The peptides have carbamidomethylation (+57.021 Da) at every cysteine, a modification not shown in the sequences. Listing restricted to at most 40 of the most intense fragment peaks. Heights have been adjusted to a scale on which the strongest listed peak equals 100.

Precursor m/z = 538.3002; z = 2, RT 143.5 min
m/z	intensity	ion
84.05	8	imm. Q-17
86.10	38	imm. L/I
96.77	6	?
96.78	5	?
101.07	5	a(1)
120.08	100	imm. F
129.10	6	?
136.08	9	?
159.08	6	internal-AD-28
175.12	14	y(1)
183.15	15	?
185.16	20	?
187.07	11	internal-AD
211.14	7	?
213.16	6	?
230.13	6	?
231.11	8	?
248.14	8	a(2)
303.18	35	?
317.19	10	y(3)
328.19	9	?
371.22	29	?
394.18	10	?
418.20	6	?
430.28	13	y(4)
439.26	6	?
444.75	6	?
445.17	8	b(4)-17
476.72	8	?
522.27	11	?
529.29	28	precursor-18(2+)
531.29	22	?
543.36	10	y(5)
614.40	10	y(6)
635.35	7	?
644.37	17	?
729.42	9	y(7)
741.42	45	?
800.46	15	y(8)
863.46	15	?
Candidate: QFADALLAAR - 0.99
Modifications: none
Monoisotopic mass: 1074.5822 Da
Precursor neutral mass: 1074.586 Da

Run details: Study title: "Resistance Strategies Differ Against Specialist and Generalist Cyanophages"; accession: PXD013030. The sample: organism: Synechococcus; treatment: cyanophage infection. Cleaved with trypsin. MS instrument: Q Exactive | fragmentation: HCD.